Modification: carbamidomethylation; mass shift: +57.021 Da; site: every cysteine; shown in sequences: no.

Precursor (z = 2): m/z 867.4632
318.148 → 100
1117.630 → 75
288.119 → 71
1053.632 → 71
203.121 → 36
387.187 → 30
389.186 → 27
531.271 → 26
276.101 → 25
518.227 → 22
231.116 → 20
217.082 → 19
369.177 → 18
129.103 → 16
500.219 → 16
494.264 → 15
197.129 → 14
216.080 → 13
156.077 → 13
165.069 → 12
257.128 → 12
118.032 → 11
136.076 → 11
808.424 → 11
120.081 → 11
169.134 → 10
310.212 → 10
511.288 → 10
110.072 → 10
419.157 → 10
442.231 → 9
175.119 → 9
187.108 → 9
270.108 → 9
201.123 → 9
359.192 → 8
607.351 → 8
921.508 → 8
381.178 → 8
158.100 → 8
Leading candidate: MVSEAVPVINSLLM[Oxidation]SK
Assignment confidence: almost certain, 98%
Modifications: oxidation on M14
Formula: C75H132N18O24S2
Monoisotopic mass: 1732.9103 Da
Precursor error: +0.9 ppm
Intensity explained: 65%
Bond coverage: 9 of 15
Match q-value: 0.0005
Observed mass: 1732.912 Da
Order taken from the database: M1-V2, E4-A5, P7-V8, N10-S11, M14-K16
Peak identities: 129.103 [y1-18], 203.121 [a2], 231.116 [b2], 270.108 [int. SEA-18], 288.119 [int. SEA], 310.212 [int. PVI], 318.148 [b3], 381.178 [y3], 387.187 [int. VSEA], 494.264 [y4], 500.219 [b5-18], 511.288 [int. PVINS], 518.227 [b5], 607.351 [y5], 808.424 [y7], 921.508 [y8], 1053.632 [y10-64], 1117.630 [y10]

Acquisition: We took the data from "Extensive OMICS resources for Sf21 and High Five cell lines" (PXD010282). The study's record names Spodoptera frugiperda and Trichoplusia ni. Conditions of this sample: strain: Sf21; material: cells; extract: tryptic peptides, high pH reversed-phase prefractionated; method: MaxQuant Andromeda peak list, HCD FTMS. Digested with trypsin. Fragment peaks have been charge-reduced to 1+ wherever their charge could be determined.